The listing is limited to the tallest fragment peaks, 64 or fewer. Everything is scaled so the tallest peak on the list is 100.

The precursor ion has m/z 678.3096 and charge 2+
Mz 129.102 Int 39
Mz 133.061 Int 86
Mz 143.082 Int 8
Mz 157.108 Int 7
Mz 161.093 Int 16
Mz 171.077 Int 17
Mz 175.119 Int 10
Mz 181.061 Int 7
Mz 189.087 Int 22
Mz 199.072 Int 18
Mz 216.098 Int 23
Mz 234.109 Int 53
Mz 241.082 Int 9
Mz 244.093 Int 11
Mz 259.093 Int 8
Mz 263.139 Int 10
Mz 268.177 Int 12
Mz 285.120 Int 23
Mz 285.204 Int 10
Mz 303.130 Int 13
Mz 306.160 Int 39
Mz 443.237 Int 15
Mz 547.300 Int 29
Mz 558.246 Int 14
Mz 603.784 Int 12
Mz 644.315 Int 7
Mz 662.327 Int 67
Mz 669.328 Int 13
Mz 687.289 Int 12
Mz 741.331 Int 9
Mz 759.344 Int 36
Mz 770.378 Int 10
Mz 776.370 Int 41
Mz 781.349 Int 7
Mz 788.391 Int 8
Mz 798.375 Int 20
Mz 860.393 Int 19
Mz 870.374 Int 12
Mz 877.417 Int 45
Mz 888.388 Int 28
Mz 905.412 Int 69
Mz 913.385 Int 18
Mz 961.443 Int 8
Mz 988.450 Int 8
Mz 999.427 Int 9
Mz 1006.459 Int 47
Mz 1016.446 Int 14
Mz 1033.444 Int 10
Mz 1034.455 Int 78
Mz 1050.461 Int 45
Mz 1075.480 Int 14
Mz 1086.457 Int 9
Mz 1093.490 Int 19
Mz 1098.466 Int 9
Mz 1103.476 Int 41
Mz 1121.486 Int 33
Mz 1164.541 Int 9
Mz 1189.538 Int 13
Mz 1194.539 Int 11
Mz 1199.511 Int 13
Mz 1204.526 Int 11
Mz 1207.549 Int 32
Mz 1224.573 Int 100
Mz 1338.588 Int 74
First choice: RTANPEEHDRM
Reliability: near certain, 99%
Calculated monoisotopic mass: 1354.6048 Da | Precursor mass error: -0.1 ppm | Intensity explained: 16% | From protein: Mitochondrial Ribosomal Protein, Small (mrps-22, Q9U3Q0) | Taxon: Caenorhabditis elegans | Specificity: one end was not made by the enzyme
Annotation:
Mz 129.102 Int 39 <unassigned>
Mz 133.061 Int 86 <unassigned>
Mz 143.082 Int 8 <unassigned>
Mz 157.108 Int 7 <unassigned>
Mz 161.093 Int 16 <unassigned>
Mz 171.077 Int 17 <unassigned>
Mz 175.119 Int 10 <unassigned>
Mz 181.061 Int 7 <unassigned>
Mz 189.087 Int 22 <unassigned>
Mz 199.072 Int 18 <unassigned>
Mz 216.098 Int 23 <unassigned>
Mz 234.109 Int 53 <unassigned>
Mz 241.082 Int 9 <unassigned>
Mz 244.093 Int 11 <unassigned>
Mz 259.093 Int 8 <unassigned>
Mz 263.139 Int 10 <unassigned>
Mz 268.177 Int 12 <unassigned>
Mz 285.120 Int 23 <unassigned>
Mz 285.204 Int 10 <unassigned>
Mz 303.130 Int 13 <unassigned>
Mz 306.160 Int 39 <y2>
Mz 443.237 Int 15 <b4>
Mz 547.300 Int 29 <unassigned>
Mz 558.246 Int 14 <y4>
Mz 603.784 Int 12 <b10(2+)>
Mz 644.315 Int 7 <unassigned>
Mz 662.327 Int 67 <unassigned>
Mz 669.328 Int 13 <b6>
Mz 687.289 Int 12 <y5>
Mz 741.331 Int 9 <unassigned>
Mz 759.344 Int 36 <unassigned>
Mz 770.378 Int 10 <a7>
Mz 776.370 Int 41 <unassigned>
Mz 781.349 Int 7 <b7-NH3>
Mz 788.391 Int 8 <unassigned>
Mz 798.375 Int 20 <b7>
Mz 860.393 Int 19 <unassigned>
Mz 870.374 Int 12 <unassigned>
Mz 877.417 Int 45 <unassigned>
Mz 888.388 Int 28 <unassigned>
Mz 905.412 Int 69 <unassigned>
Mz 913.385 Int 18 <y7>
Mz 961.443 Int 8 <unassigned>
Mz 988.450 Int 8 <unassigned>
Mz 999.427 Int 9 <unassigned>
Mz 1006.459 Int 47 <unassigned>
Mz 1016.446 Int 14 <unassigned>
Mz 1033.444 Int 10 <b9-NH3>
Mz 1034.455 Int 78 <unassigned>
Mz 1050.461 Int 45 <b9>
Mz 1075.480 Int 14 <unassigned>
Mz 1086.457 Int 9 <unassigned>
Mz 1093.490 Int 19 <unassigned>
Mz 1098.466 Int 9 <y9>
Mz 1103.476 Int 41 <unassigned>
Mz 1121.486 Int 33 <unassigned>
Mz 1164.541 Int 9 <unassigned>
Mz 1189.538 Int 13 <b10-NH3>
Mz 1194.539 Int 11 <unassigned>
Mz 1199.511 Int 13 <y10>
Mz 1204.526 Int 11 <unassigned>
Mz 1207.549 Int 32 <unassigned>
Mz 1224.573 Int 100 <unassigned>
Mz 1338.588 Int 74 <unassigned>

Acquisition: Material from Caenorhabditis elegans was analysed. Recorded for this sample: strain: syp-4::ha(ie29); gfp::cosa-1(meIs8); genotype: HA-tagged SYP-4, GFP-tagged COSA-1; material: meiotic nuclei from germline; time: young adult (48 hours after L1); medium: peptone-enriched nematode growth medium with E. coli OP50; treatment: bait: anti-HA antibody (SYP-4::HA); extract: anti-HA immunoprecipitation, in-gel digestion. Proteins were subjected to digestion with chymotrypsin.